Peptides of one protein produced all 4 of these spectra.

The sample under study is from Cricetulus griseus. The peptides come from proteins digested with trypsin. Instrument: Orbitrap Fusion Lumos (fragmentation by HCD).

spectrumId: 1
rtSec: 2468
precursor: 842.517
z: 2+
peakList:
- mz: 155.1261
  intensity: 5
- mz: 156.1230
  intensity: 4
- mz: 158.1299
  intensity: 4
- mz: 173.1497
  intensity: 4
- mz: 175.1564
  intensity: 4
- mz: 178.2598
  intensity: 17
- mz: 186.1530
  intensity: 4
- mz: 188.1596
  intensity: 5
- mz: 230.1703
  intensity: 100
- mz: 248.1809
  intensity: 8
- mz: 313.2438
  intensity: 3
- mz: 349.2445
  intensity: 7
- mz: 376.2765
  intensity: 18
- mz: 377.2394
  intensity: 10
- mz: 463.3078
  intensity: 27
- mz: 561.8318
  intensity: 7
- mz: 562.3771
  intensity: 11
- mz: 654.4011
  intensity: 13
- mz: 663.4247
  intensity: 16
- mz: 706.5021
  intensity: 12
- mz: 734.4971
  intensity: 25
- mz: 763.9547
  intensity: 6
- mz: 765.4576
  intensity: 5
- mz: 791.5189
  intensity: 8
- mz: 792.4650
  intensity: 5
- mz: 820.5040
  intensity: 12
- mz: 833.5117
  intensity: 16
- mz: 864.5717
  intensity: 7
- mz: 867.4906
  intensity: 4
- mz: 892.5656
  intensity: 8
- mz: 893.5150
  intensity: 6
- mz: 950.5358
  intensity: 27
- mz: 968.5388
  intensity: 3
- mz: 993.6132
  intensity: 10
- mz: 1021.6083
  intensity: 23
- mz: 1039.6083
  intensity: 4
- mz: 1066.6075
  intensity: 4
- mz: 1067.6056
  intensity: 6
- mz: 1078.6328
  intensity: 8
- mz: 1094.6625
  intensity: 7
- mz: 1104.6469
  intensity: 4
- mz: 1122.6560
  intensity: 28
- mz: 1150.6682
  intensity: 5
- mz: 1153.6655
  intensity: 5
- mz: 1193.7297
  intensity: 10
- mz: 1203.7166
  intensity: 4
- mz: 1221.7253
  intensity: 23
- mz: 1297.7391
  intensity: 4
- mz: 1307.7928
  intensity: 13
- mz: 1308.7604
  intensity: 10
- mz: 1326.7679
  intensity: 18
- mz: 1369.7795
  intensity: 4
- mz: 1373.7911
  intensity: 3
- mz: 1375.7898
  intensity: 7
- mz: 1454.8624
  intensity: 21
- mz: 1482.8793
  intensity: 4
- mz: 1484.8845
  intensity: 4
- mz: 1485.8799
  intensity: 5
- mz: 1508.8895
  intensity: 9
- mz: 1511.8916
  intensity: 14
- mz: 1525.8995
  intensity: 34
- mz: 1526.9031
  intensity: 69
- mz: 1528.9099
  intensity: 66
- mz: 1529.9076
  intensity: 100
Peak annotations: 376.2765 y1, 463.3078 y2, 562.3771 y3, 663.4247 y4, 792.4650 y5, 893.5150 y6, 950.5358 y7, 1307.7928 y8, 654.4011 y8++, 377.2394 b1, 734.4971 b2, 791.5189 b3, 892.5656 b4, 1021.6083 b5, 1122.6560 b6, 561.8318 b6++, 1221.7253 b7, 1308.7604 b8, 1104.6469 b6-H2O, 1203.7166 b7-H2O, 349.2445 a1, 706.5021 a2, 864.5717 a4, 993.6132 a5, 1094.6625 a6, 1193.7297 a7, 833.5117 precursor-H2O++, 230.1703 intact tag
Proposed peptides:
* [TMT6plex]-FK[TMT6plex]GTETVSK[TMT6plex] (firm, 99%)

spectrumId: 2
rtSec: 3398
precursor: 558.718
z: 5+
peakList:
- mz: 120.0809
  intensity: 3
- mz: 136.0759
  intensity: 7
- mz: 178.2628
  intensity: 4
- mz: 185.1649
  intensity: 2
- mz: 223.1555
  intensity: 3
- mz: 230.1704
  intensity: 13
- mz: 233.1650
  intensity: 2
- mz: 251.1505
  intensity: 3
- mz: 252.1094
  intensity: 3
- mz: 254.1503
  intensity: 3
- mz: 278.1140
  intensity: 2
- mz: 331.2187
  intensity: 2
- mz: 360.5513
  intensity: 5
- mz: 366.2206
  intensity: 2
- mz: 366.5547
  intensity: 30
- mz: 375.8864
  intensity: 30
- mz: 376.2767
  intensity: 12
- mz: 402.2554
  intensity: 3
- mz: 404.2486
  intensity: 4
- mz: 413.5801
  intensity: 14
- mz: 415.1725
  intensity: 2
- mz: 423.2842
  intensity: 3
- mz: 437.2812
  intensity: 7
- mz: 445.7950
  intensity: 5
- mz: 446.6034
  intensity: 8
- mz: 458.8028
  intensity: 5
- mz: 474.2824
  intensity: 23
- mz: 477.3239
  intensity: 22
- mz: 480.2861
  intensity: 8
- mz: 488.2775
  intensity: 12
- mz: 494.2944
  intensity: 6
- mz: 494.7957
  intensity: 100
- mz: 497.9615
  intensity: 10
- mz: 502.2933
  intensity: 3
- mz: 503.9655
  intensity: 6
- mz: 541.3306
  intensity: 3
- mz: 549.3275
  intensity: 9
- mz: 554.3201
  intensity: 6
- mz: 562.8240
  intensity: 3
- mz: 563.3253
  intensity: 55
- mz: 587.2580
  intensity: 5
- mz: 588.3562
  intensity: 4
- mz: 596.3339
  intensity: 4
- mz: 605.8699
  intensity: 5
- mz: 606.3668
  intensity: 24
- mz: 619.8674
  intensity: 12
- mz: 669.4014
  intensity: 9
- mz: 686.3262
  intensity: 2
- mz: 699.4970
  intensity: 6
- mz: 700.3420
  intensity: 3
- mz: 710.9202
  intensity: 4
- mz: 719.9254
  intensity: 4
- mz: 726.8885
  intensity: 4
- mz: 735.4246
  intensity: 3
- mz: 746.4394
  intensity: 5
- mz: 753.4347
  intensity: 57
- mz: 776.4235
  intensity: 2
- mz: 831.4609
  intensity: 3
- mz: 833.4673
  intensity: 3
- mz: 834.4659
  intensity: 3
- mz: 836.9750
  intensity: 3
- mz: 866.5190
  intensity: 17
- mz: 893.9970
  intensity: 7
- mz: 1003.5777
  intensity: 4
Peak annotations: 376.2767 y1, 477.3239 y2, 606.3668 y3, 753.4347 y4, 866.5190 y5, 1003.5777 y6, 502.2933 y6++, 726.8885 y10++, 776.4235 y11++, 331.2187 b1, 402.2554 b2, 437.2812 b4++, 494.7957 b5++, 563.3253 b6++, 375.8864 b6+++, 619.8674 b7++, 413.5801 b7+++, 669.4014 b8++, 446.6034 b8+++, 719.9254 b9++, 480.2861 b9+++, 503.9655 b10+++, 836.9750 b11++, 893.9970 b12++, 596.3339 b12+++, 588.3562 y3-H2O, 735.4246 y4-H2O, 554.3201 b6-H2O++, 710.9202 b9-H2O++, 746.4394 b10-H2O++, 223.1555 HL-CO internal, 251.1505 HL internal, 252.1094 NH internal, 278.1140 YN internal, 415.1725 YNH internal, 120.0809 Imm-F, 136.0759 Imm-Y, 230.1704 intact tag
Proposed peptides:
* [TMT6plex]-TANK[TMT6plex]DHLVTAYNHLFETK[TMT6plex] (firm, 99%)

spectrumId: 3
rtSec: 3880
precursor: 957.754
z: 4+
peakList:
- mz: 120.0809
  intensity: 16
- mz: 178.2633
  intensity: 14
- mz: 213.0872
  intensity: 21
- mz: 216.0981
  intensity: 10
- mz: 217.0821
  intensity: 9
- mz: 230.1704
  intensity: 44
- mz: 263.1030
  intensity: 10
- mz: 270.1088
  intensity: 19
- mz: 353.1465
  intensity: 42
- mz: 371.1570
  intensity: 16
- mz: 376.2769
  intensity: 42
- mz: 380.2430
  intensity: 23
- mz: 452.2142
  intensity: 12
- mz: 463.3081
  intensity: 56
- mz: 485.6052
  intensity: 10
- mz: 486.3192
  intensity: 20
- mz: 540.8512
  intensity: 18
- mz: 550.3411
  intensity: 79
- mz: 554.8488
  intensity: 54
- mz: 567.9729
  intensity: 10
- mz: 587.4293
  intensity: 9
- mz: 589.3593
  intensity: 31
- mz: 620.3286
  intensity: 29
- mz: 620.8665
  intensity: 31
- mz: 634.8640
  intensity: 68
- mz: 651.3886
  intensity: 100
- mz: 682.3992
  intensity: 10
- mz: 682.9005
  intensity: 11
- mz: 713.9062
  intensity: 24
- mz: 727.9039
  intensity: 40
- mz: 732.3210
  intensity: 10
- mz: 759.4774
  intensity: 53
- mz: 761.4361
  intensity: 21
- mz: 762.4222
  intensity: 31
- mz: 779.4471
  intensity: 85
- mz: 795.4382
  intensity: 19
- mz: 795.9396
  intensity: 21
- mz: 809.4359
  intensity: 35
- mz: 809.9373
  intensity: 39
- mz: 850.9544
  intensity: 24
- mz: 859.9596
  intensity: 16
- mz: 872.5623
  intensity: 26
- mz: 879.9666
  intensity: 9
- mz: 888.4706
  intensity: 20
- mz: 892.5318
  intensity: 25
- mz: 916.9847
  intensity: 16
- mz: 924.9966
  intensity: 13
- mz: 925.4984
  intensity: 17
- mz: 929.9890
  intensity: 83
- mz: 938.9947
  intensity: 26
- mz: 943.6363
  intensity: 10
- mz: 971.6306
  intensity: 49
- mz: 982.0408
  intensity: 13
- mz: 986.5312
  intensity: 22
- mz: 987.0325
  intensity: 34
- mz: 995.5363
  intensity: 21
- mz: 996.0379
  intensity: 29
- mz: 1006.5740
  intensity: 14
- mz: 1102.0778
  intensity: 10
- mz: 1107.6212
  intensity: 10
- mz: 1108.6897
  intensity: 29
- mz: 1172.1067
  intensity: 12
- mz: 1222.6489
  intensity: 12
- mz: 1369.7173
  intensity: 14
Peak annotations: 376.2769 y1, 463.3081 y2, 550.3411 y3, 651.3886 y4, 779.4471 y5, 892.5318 y6, 1006.5740 y7, 1107.6212 y8, 1222.6489 y9, 1369.7173 y10, 587.4293 b1, 759.4774 b3, 380.2430 b3++, 872.5623 b4, 971.6306 b5, 486.3192 b5++, 1108.6897 b6, 554.8488 b6++, 634.8640 b7++, 727.9039 b8++, 485.6052 b8+++, 809.4359 b9++, 859.9596 b10++, 888.4706 b11++, 938.9947 b12++, 995.5363 b13++, 761.4361 y5-H2O, 762.4222 y5-NH3, 850.9544 b10-H2O++, 929.9890 b12-H2O++, 986.5312 b13-H2O++, 987.0325 b13-NH3++, 1172.1067 b17-NH3++, 943.6363 a5, 213.0872 PD internal, 216.0981 TN internal, 217.0821 DT internal, 263.1030 FD internal, 270.1088 PDG internal, 371.1570 PDGT internal, 120.0809 Imm-F, 230.1704 intact tag, 809.9373 b9++ 13C, 996.0379 b13++ 13C
Proposed peptides:
* [TMT6plex]-K[TMT6plex]GDIVHC[Carbamidomethyl]WYTGTLPDGTVFDTNIQTSSK[TMT6plex] (firm, 99%)

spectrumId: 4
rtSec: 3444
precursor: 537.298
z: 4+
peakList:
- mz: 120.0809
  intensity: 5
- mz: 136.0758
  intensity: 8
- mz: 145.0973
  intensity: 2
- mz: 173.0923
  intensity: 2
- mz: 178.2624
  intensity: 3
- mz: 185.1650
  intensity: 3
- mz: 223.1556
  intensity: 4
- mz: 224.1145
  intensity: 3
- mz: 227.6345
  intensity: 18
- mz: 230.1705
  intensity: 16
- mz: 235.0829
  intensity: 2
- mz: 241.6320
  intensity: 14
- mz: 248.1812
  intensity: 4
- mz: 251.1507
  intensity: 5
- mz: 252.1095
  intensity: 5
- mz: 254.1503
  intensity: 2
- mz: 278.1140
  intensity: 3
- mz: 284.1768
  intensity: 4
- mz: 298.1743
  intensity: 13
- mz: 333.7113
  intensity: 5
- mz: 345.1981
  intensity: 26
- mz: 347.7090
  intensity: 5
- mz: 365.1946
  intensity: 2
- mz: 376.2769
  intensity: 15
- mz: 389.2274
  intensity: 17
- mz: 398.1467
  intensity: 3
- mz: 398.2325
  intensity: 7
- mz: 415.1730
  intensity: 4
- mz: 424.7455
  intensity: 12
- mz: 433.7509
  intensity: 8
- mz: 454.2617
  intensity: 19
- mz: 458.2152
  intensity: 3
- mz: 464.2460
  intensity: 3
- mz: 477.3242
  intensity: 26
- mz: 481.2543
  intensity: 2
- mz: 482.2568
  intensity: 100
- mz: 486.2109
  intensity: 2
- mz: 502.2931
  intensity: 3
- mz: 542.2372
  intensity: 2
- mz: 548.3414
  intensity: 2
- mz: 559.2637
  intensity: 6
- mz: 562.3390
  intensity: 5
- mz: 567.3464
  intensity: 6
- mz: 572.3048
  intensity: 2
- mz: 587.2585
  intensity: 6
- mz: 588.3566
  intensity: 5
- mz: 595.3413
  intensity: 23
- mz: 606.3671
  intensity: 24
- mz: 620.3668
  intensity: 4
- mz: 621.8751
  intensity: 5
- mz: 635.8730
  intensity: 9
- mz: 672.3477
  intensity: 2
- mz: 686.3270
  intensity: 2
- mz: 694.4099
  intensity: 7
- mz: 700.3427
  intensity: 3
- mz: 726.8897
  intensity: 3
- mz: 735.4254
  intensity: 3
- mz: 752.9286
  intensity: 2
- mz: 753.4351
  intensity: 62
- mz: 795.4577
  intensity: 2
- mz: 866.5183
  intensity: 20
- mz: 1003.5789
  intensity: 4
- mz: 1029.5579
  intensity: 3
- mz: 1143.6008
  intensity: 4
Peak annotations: 376.2769 y1, 477.3242 y2, 606.3671 y3, 753.4351 y4, 866.5183 y5, 1003.5789 y6, 502.2931 y6++, 726.8897 y10++, 345.1981 b1, 482.2568 b2, 241.6320 b2++, 595.3413 b3, 298.1743 b3++, 694.4099 b4, 347.7090 b4++, 795.4577 b5, 398.2325 b5++, 433.7509 b6++, 1029.5579 b7, 1143.6008 b8, 572.3048 b8++, 588.3566 y3-H2O, 735.4254 y4-H2O, 464.2460 b2-H2O, 389.2274 b5-H2O++, 424.7455 b6-H2O++, 454.2617 a2, 567.3464 a3, 145.0973 TA-CO internal, 173.0923 TA internal, 223.1556 HL-CO internal, 224.1145 NH-CO internal, 251.1507 HL internal, 252.1095 NH internal, 278.1140 YN internal, 365.1946 NHL internal, 415.1730 YNH internal, 486.2109 AYNH internal, 120.0809 Imm-F, 136.0758 Imm-Y, 230.1705 intact tag
Proposed peptides:
* [TMT6plex]-DHLVTAYNHLFETK[TMT6plex] (firm, 99%)

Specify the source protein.
peptidylprolyl isomerase (Fkbp3, A0A8C2MYU6).

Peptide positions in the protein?
TANKDHLVTAYNHLFETK (53-70), DHLVTAYNHLFETK (57-70), FKGTETVSK (72-80), KGDIVHCWYTGTLPDGTVFDTNIQTSSK (127-154).

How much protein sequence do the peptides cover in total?
Coverage 25% (55/224 residues).